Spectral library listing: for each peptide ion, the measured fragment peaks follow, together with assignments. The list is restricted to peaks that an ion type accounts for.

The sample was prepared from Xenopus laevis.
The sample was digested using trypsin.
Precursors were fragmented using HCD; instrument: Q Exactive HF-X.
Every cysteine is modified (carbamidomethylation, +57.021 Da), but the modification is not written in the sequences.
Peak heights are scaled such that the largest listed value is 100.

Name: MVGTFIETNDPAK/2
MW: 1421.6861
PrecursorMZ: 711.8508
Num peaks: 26
102.0551 7 imm(E)
104.0529 22 imm(M)
120.0809 22 imm(F)
129.1021 35 y1-H2O+
130.0861 7 y1-NH3+
147.1126 18 y1+
159.0759 5 int(GT)
203.1210 100 a2+
218.1495 5 y2+
231.1159 31 b2+
258.1444 6 int(VGT)
288.1358 17 b3+
297.1925 6 y3-H2O+
315.2024 50 y3+
371.1715 6 b4-H2O+
430.2289 6 y4+
518.2403 5 b5-H2O+
544.2723 8 y5+
645.3199 21 y6+
756.3497 5 y7-H2O+
774.3630 35 y7+
887.4445 36 y8+
1034.5143 29 y9+
1135.5615 6 y10+
1174.5667 7 y11-H2O+
1192.5826 42 y11+
Probability correct: 0.99

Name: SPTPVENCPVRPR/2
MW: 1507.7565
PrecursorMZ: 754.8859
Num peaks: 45
112.0870 5 imm(R-NH3)
157.0970 22 a2+
157.1078 4 y1-H2O+
169.1333 10 int(PV-CO)
171.1127 3 int(PT-CO)
175.1189 9 y1+
185.0919 30 b2+
197.1282 8 int(PV)
199.1075 5 int(PT)
255.1449 3 y2-NH3+
268.1286 6 b3-H2O+
272.1711 32 y2+
286.1393 15 b3+
326.1704 8 int(PVE)
411.2458 3 y3-NH3+
428.2719 3 y3+
440.2144 3 int(PVEN)
449.7366 17 y7++
454.2659 3 a5+
482.2596 4 b5+
514.2587 4 y8++
603.8051 34 y10-NH3++
607.3669 13 y5-NH3+
611.3040 6 b6+
612.3183 100 y10++
624.3930 12 y5+
653.8370 12 y11-H2O++
662.8425 20 y11++
702.8574 3 y12-NH3++
711.3686 17 y12++
745.8792 22 prec-H2O++
746.3729 48 prec-NH3++
767.3960 6 y6-NH3+
784.4222 6 y6+
881.4399 12 y7-NH3+
898.4663 15 y7+
1010.4816 13 y8-NH3+
1027.5084 7 y8+
1109.5507 5 y9-NH3+
1126.5768 4 y9+
1206.6030 26 y10-NH3+
1223.6288 23 y10+
1237.5980 11 b11+
1307.6525 6 y11-NH3+
1324.6793 6 y11+
Probability correct: 0.99